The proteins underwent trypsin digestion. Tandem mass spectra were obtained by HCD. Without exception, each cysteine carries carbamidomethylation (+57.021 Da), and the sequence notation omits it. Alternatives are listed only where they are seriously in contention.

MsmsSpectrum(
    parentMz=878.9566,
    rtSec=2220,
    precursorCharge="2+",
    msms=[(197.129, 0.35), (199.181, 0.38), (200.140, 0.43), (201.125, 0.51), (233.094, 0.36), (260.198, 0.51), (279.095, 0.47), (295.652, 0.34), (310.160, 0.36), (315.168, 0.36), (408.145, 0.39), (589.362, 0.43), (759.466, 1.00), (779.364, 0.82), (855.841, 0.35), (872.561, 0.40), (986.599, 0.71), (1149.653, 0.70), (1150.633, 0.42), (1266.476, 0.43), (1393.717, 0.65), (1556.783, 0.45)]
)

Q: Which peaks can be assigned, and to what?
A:
y2 260.198
y5 589.362
y7 759.466
y8 872.561
y9 986.599
y10 1149.653
y12 1393.717
y13 1556.783
b2 201.125
internal-YDE 408.145

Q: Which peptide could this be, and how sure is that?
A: ISYDEYNLAVDTIIK
ID confidence: 99%
Other contenders: -

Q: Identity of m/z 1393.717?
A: m/z 1393.717: y12, the last 12 residues (DEYNLAVDTIIK), charge 1+.

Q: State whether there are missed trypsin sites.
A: The peptide contains none.

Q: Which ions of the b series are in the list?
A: b2.